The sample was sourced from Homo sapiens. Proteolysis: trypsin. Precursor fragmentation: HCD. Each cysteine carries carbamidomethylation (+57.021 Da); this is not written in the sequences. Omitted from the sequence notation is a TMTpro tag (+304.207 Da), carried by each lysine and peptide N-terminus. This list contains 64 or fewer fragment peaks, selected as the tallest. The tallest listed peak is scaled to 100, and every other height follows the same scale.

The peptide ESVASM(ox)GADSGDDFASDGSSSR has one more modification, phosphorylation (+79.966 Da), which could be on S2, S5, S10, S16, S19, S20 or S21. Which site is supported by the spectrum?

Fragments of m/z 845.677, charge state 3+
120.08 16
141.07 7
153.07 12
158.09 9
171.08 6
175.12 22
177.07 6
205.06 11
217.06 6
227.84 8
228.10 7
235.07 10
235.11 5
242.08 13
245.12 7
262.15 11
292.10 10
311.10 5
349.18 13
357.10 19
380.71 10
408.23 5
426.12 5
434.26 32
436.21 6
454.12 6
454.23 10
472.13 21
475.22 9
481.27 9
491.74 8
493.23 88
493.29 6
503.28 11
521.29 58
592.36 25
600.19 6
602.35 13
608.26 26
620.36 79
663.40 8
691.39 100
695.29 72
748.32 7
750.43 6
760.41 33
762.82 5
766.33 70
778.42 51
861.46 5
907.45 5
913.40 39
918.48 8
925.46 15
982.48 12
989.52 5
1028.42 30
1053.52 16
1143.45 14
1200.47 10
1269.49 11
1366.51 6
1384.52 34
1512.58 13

The evidence from b5 at 778.42, b6 at 925.46 and b8 at 1053.52 fits S10 and not S5. Evidence: y7 at 695.29, y8 at 766.33 and y9 at 913.40. Fits S10. Does not fit S16. ion(s): b2 at 521.29, b3 at 620.36 and b4 at 691.39 | fits: S10 | does not fit: S2. The peptide is ESVASM(ox)GADS(ph)GDDFASDGSSSR; the site is S10.

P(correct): 99%
Marked peaks: b4 691.39, y5 493.23, b3 620.36, y7 695.29, y8 766.33, b2 521.29, b5 778.42, y9 913.40, y14-H3PO4 1384.52, b5-H2O 760.41, b1 434.26, y10 1028.42, y6 608.26, a3 592.36, y1 175.12, b8 1053.52, F immonium 120.08, b6 925.46, y11 1143.45, y3 349.18, b3-H2O 602.35, y16-H3PO4 1512.58, b7 982.48, y2 262.15, b2-H2O 503.28, y13-H3PO4 1269.49, internal-M(ox)G 205.06, internal-SM(ox) 235.07, internal-SM(ox)G 292.10, y12 1200.47, y5-H2O 475.22, y1-NH3 158.09, a4 663.40, b7-CH4SO 918.48, y8-H2O 748.32, y2-NH3 245.12, y4 436.21, a2 493.29, internal-SM(ox)-H2O 217.06, internal-M(ox)G-CO 177.07, a5 750.43, b8-CH4SO 989.52, b6-CH4SO 861.46, b6-H2O 907.45